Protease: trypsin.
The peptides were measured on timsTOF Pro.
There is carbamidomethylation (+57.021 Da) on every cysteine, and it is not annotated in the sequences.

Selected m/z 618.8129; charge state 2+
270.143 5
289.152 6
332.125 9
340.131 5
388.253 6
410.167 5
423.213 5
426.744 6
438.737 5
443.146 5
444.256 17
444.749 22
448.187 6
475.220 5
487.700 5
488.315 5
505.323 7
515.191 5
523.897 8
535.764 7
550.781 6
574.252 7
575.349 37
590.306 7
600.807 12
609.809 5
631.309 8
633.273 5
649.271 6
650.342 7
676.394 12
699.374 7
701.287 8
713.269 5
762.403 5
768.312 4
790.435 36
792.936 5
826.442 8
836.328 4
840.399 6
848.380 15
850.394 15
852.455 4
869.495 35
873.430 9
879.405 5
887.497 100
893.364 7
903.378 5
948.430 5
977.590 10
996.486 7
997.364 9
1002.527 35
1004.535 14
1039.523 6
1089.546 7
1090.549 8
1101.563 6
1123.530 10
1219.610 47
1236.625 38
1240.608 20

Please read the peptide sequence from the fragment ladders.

The precursor is at m/z 618.8129, its charge is 2+, and its neutral mass is 1235.611 Da.

Take water plus a proton (19.018) as the start and read the y series from the C-terminus:
y? 488.315: +469.297 = a stretch that the mass alone does not identify
y? 575.349: +87.034 = S
y? 676.394: +101.045 = T
y? 790.435: +114.041 = N
y? 887.497: +97.062 = P
y? 1002.527: +115.030 = D
y? 1089.546: +87.019 = S
Spacing between the final y ion and MH+: 147.07 = F

Partial sequence: FSDPNTS[gap 469.297].

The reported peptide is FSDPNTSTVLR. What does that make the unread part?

Gap 469.297 -> TVLR (469.301)
The peptide's calculated mass is 1235.615 Da.

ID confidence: 99%
Peak annotations: b3-H2O (332.125), y8^2 (444.256), y4 (488.315), y5 (575.349), p-H2O^2 (609.809), y6 (676.394), y7 (790.435), y8-H2O (869.495), y8 (887.497), y9 (1002.527), y10 (1089.546), y10 M+1 (1090.549)